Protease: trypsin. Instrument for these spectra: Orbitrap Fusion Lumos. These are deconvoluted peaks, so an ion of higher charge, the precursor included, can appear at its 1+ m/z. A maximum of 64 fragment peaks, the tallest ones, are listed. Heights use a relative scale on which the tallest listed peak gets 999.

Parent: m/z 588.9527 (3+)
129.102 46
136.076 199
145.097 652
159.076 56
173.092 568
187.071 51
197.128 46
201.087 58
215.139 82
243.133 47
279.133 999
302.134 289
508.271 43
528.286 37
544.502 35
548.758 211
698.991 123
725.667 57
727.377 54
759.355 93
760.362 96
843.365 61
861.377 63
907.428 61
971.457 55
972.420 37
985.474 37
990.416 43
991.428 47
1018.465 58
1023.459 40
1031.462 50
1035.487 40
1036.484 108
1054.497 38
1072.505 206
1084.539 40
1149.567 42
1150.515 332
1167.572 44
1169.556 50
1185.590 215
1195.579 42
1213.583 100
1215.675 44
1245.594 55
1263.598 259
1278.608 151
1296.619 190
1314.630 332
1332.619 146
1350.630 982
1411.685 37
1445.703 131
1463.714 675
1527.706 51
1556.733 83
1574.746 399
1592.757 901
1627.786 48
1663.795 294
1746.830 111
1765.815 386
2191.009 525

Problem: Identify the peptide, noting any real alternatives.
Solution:
#1 TAELSLDQFHDKTPY (99%)

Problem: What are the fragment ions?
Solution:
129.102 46 ?
136.076 199 imm Y
145.097 652 a2+
159.076 56 ?
173.092 568 b2+
187.071 51 ?
197.128 46 ?
201.087 58 int. AE
215.139 82 int. EL-CO
243.133 47 int. EL
279.133 999 y2+
302.134 289 b3+
508.271 43 y4+
528.286 37 ?
544.502 35 ?
548.758 211 ?
698.991 123 ?
725.667 57 ?
727.377 54 ?
759.355 93 ?
760.362 96 y6+
843.365 61 ?
861.377 63 ?
907.428 61 y7+
971.457 55 ?
972.420 37 ?
985.474 37 ?
990.416 43 ?
991.428 47 ?
1018.465 58 y8-NH3+
1023.459 40 ?
1031.462 50 ?
1035.487 40 y8+
1036.484 108 ?
1054.497 38 ?
1072.505 206 ?
1084.539 40 ?
1149.567 42 ?
1150.515 332 y9+
1167.572 44 ?
1169.556 50 ?
1185.590 215 ?
1195.579 42 ?
1213.583 100 ?
1215.675 44 ?
1245.594 55 y10-H2O+
1263.598 259 y10+
1278.608 151 ?
1296.619 190 ?
1314.630 332 ?
1332.619 146 y11-H2O+
1350.630 982 y11+
1411.685 37 ?
1445.703 131 y12-H2O+
1463.714 675 y12+
1527.706 51 ?
1556.733 83 ?
1574.746 399 y13-H2O+
1592.757 901 y13+
1627.786 48 ?
1663.795 294 y14+
1746.830 111 ?
1765.815 386 ?
2191.009 525 ?

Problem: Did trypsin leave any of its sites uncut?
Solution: The chain stayed uncut after K12, which makes 1.

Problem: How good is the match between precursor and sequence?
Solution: The deviation from the calculated m/z of 588.9528 is -0.2 ppm.

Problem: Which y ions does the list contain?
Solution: y2, y4, y6, y7, y8, y9, y10, y11, y12, y13 and y14.

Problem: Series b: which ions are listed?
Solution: b2 and b3.